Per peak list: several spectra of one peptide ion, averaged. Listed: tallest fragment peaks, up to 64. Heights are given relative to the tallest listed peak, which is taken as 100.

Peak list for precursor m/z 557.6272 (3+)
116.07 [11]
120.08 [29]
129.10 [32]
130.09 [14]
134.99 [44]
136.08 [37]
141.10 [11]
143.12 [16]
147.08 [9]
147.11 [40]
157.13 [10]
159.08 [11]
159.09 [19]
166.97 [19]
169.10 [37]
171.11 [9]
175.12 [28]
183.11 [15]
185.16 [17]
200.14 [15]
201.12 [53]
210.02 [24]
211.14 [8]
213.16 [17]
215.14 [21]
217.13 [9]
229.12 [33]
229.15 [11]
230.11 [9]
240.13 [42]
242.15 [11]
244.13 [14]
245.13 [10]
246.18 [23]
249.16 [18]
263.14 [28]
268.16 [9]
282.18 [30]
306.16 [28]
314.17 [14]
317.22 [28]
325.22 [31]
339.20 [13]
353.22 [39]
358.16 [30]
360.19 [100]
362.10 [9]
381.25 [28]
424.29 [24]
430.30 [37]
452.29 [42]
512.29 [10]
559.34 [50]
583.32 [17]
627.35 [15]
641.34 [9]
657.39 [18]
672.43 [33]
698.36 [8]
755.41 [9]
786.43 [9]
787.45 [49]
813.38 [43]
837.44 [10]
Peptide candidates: {"APAIVMDDADLELAVK": "more likely than not", "APAIVMDDADIELAVK": "less likely"}
Annotation (top candidate): 129.10 y1-18, 130.09 y1-17, 141.10 a2, 147.11 y1, 169.10 b2, 229.15 y2-17, 240.13 b3, 246.18 y2, 282.18 int PAI, 314.17 int ELA, 317.22 y3, 325.22 a4, 353.22 b4, 358.16 int DLE, 362.10 int MDD, 381.25 int PAIV, 424.29 a5, 430.30 y4, 452.29 b5, 512.29 int PAIVM, 559.34 y5, 583.32 b6, 672.43 y6, 698.36 b7, 787.45 y7, 813.38 b8

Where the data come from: The sample was obtained from Escherichia coli. Fragmentation mode: HCD.